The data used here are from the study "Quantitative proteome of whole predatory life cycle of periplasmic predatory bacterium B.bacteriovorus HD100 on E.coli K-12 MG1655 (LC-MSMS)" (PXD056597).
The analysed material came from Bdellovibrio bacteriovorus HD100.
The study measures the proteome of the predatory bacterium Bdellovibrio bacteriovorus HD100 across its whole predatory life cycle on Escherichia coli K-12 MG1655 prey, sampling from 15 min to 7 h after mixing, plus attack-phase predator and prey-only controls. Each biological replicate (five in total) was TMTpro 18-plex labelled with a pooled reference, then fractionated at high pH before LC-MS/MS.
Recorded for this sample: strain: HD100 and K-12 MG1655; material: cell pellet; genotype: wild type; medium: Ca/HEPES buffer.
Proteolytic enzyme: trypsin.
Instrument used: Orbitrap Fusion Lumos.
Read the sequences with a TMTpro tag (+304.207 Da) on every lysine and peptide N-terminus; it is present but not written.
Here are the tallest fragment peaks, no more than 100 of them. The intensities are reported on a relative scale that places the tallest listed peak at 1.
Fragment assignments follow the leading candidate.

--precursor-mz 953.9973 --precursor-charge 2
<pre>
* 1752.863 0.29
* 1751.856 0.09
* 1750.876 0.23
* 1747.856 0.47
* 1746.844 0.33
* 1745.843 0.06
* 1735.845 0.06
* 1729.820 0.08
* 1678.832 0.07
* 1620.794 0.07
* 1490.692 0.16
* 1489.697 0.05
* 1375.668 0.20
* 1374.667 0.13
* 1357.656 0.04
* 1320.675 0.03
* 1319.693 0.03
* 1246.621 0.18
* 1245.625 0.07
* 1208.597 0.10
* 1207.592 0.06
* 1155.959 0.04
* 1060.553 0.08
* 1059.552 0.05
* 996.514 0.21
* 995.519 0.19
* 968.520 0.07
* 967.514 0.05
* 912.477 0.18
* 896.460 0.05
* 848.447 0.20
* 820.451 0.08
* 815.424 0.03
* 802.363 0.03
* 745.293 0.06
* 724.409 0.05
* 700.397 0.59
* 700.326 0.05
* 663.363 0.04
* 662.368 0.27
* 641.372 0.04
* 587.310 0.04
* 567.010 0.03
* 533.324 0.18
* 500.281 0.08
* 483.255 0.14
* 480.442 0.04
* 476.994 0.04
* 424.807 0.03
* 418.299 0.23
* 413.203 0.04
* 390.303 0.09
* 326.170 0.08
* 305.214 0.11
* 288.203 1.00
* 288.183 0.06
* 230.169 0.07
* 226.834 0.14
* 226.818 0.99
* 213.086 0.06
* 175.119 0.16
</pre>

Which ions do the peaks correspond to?
y1 175.119 | y2 288.203 | y4 500.281 | y5 587.310 | y6 700.397 | y7 815.424 | y8 912.477 | y9 1059.552 | y10 1245.625 | y11 1374.667 | y12 1489.697 | b1 418.299 | b2 533.324 | b3 662.368 | b4 848.447 | b5 995.519 | b7 1207.592 | b8 1320.675 | y4-NH3 483.255 | a1 390.303 | a4 820.451 | a5 967.514 | int. PD 213.086 | int. PDL 326.170 | int. PDLS 413.203 | whole tag 305.214 | b5 M+1 996.514 | y11 M+1 1375.668

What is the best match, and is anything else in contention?
IDEWFPDLSPDLR (prob. 99%)

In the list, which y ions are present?
y1, y2, y4, y5, y6, y7, y8, y9, y10, y11 and y12.

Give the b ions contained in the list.
b1, b2, b3, b4, b5, b7 and b8.

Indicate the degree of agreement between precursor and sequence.
The m/z calculates to 953.9971, so the error is +0.2 ppm.